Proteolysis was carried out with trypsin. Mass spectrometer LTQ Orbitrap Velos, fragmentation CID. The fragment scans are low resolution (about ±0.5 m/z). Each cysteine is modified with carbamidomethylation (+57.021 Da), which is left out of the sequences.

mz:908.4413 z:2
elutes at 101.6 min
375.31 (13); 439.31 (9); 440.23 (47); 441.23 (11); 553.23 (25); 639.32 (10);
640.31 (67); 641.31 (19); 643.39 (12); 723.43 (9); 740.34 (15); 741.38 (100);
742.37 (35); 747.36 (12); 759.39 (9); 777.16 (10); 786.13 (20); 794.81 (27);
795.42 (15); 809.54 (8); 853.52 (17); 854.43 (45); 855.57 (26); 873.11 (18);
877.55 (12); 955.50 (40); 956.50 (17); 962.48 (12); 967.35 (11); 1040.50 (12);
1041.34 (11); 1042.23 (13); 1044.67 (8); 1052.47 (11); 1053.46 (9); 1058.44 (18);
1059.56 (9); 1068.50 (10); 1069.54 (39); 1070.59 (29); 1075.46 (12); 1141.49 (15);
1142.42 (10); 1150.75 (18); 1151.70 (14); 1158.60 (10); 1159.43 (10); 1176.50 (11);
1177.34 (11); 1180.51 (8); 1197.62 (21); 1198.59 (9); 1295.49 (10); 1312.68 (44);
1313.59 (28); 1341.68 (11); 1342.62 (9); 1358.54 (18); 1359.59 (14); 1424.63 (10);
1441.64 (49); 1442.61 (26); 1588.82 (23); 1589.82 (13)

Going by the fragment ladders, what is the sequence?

Precursor at m/z 908.4413 and 2+, hence neutral mass 1814.868 Da.

y series read C-terminus first; origin at water plus a proton (19.018):
y? 440.23: +421.21 = an open gap
y? 553.23: +113.00 = L/I
y? 640.31: +87.08 = S
y? 741.38: +101.07 = T
y? 854.43: +113.05 = L/I
y? 955.50: +101.07 = T
y? 1069.54: +114.04 = N
y? 1197.62: +128.08 = K/Q
y? 1312.68: +115.06 = D
y? 1441.64: +128.96 = E
y? 1588.82: +147.18 = F
Last y -> MH+ (whole peptide): 227.06 = perhaps A + R, or K/Q + V, or L/I + N (order unknown)

The b series is read from the N-terminus and starts from a proton (1.007):
b? 375.31: +374.30 = an open gap
b? 747.36: +372.05 = a mass that would fit W + W
b? 962.48: +215.12 = perhaps K/Q + S, or N + T (order unknown)
b? 1075.46: +112.98 = L/I
b? 1176.50: +101.04 = T

Sequence with mass gaps: {227.06}FED(K/Q)NTLTSL{421.21}. Each L may be isoleucine.

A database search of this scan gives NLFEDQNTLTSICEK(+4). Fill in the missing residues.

227.06 Da is NL, whose residues add up to 227.127.
421.21 Da is C(cam)EK(+4), whose residues add up to 421.193.
The peptide's calculated mass is 1814.866 Da.

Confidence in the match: 0.99
Identified fragments: 741.38 y6; 640.31 y5; 1441.64 y12; 440.23 y3; 854.43 y7; 1312.68 y11; 955.50 y8; 1069.54 y9; 742.37 y6 isotope; 1070.59 y9 isotope; 1313.59 y11 isotope; 794.81 y13++; 855.57 y7 isotope; 1442.61 y12 isotope; 553.23 y4; 1588.82 y13; 1197.62 y10; 641.31 y5 isotope; 1058.44 b9-NH3; 956.50 y8 isotope; 375.31 b3; 1589.82 y13 isotope; 962.48 b8; 1075.46 b9; 747.36 b6; 441.23 y3 isotope; 1176.50 b10; 1159.43 b10-NH3; 1424.63 y12-NH3; 1158.60 b10-H2O; 1198.59 y10 isotope; 1059.56 b9-NH3 isotope